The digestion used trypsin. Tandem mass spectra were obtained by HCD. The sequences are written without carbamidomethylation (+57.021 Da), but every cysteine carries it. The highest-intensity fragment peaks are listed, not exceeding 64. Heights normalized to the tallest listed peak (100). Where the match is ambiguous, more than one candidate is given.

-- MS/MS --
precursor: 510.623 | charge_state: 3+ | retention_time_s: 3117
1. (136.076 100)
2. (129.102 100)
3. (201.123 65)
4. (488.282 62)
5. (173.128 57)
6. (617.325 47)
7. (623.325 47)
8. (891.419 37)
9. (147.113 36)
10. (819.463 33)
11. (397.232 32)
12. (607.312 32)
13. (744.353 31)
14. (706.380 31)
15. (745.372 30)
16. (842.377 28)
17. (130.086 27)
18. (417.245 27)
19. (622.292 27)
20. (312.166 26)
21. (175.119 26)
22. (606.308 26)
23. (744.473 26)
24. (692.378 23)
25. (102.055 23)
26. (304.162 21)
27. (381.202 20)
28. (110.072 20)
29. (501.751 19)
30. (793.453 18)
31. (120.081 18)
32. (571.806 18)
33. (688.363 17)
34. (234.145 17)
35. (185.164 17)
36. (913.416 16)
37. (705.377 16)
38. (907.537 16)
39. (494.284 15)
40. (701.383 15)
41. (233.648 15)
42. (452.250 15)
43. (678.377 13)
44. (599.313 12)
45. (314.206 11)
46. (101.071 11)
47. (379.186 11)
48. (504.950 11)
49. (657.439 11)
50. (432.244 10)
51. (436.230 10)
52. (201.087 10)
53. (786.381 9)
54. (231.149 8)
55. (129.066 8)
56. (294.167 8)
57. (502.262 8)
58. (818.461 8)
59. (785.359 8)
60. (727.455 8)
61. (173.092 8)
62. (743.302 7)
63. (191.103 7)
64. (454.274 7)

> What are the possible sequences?
1. RHSLEYSLRIQK, 99%

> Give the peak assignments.
136.08  imm. Y
129.10  y1-H2O
623.33  b5
147.11  y1
130.09  y1-NH3
312.17  b5²⁺
744.47  y6
692.38  b11²⁺
102.06  imm. E
381.20  b3
110.07  imm. H
571.81  b9²⁺
907.54  y7
494.28  b4
678.38  y11-H2O²⁺
101.07  imm. Q
504.95  prec-NH3³⁺
657.44  y5
786.38  b6
294.17  b2
191.10  b3²⁺
454.27  y7²⁺

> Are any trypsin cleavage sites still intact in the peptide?
2 left uncut: after R1 and R9.

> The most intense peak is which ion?
The annotation at m/z 136.076 is imm. Y, which stands for the immonium ion of tyrosine.